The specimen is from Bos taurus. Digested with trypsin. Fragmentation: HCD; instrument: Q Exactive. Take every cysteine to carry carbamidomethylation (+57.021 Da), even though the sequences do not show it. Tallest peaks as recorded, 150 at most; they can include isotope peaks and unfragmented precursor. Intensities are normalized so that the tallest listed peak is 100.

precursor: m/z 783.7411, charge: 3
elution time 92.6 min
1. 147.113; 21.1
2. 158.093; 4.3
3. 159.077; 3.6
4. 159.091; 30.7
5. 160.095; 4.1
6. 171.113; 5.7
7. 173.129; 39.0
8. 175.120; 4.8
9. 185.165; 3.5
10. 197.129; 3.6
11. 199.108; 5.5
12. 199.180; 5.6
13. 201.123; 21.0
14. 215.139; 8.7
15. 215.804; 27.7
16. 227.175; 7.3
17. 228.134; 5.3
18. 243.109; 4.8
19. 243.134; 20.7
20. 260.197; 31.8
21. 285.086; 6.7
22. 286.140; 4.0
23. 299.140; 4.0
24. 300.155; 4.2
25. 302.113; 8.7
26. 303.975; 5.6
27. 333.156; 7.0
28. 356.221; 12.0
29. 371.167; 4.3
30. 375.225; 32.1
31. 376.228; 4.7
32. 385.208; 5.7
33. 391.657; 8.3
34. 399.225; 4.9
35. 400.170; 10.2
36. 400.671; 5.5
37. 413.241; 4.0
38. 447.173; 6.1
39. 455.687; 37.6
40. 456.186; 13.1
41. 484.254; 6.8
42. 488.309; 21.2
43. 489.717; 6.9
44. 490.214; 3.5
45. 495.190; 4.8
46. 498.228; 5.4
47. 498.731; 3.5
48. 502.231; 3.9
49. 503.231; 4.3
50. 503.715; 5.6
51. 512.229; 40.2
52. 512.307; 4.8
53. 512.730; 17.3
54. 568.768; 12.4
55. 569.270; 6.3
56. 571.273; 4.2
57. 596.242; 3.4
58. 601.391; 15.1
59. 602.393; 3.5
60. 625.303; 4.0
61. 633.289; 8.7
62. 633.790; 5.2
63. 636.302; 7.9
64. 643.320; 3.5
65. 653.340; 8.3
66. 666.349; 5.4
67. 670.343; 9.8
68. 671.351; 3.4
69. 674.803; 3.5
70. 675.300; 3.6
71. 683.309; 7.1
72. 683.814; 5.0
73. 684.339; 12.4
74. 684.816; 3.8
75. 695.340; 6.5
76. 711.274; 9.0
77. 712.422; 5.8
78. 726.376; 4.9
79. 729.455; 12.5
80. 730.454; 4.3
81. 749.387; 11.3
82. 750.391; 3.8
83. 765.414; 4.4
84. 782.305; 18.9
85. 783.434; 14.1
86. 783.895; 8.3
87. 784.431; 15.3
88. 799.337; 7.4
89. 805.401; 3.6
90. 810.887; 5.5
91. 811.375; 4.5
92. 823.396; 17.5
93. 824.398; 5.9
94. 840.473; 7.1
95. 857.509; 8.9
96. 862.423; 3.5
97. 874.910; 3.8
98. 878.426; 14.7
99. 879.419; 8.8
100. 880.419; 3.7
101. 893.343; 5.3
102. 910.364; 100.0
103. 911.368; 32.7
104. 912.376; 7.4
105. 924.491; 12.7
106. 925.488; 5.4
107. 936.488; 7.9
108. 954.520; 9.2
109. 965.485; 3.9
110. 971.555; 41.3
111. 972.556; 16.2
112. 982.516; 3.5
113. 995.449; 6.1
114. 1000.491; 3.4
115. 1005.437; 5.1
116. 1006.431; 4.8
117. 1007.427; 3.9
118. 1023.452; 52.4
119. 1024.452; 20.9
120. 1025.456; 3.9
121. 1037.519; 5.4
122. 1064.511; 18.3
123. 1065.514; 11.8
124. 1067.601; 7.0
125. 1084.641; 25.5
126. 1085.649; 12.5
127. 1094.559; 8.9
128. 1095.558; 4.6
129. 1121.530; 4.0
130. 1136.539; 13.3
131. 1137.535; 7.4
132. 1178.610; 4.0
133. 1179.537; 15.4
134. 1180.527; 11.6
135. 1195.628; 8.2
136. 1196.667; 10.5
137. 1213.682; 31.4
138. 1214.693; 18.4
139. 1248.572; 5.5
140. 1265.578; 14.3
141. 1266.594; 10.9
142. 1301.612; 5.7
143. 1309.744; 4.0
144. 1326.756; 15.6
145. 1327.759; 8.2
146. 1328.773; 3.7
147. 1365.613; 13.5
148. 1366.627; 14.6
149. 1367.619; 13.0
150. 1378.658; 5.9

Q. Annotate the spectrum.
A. 147.113 y1 +K; 260.197 y2 +L; 375.225 y3 +D; 488.309 y4 +L; 601.391 y5 +L; 729.455 y6 +Q; 857.509 y7 +Q; 971.555 y8 +N; 1084.641 y9 +L; 1213.682 y10 +E; 1326.756 y11 +L; 495.190 b5; 596.242 b6 +T; 711.274 b7 +D; 391.657 b8++ +A; 910.364 b9 +Q; 455.687 b9++; 1023.452 b10 +I; 512.229 b10++; 1136.539 b11 +L; 568.768 b11++; 1265.578 b12 +E; 633.289 b12++; 1378.658 b13 +L; 810.887 b15++ +NQ; 874.910 b16++ +Q; 712.422 y6-NH3; 356.221 y6-H2O++; 954.520 y8-NH3; 1067.601 y9-NH3; 1196.667 y10-NH3; 1309.744 y11-NH3; 893.343 b9-NH3; 447.173 b9-NH3++; 1005.437 b10-H2O; 503.715 b10-NH3++; 995.449 a10; 199.180 internal IL-CO; 215.139 internal LE-CO; 227.175 internal IL; 228.134 internal LN; 243.109 internal NQ; 243.134 internal LE; 371.167 internal NQQ; 484.254 internal LNQQ; 376.228 y3 isotope; 456.186 b9++ isotope; 512.730 b10++ isotope; 569.270 b11++ isotope; 602.393 y5 isotope; 633.790 b12++ isotope; 730.454 y6 isotope; 911.368 b9 isotope; 912.376 b9 2nd isotope; 972.556 y8 isotope; 1024.452 b10 isotope; 1025.456 b10 2nd isotope; 1085.649 y9 isotope; 1137.535 b11 isotope; 1214.693 y10 isotope; 1327.759 y11 isotope; 1328.773 y11 2nd isotope

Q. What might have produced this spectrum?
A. NGGHETDAQILELNQQLLDLK (prob. 0.99)

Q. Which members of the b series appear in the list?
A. b5, b6, b7, b8, b9, b10, b11, b12, b13, b15 and b16.

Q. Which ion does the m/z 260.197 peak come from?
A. The peak at m/z 260.197 belongs to y2, i.e. the last 2 residues (LK), charge 1+.

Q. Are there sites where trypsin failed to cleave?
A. There are none.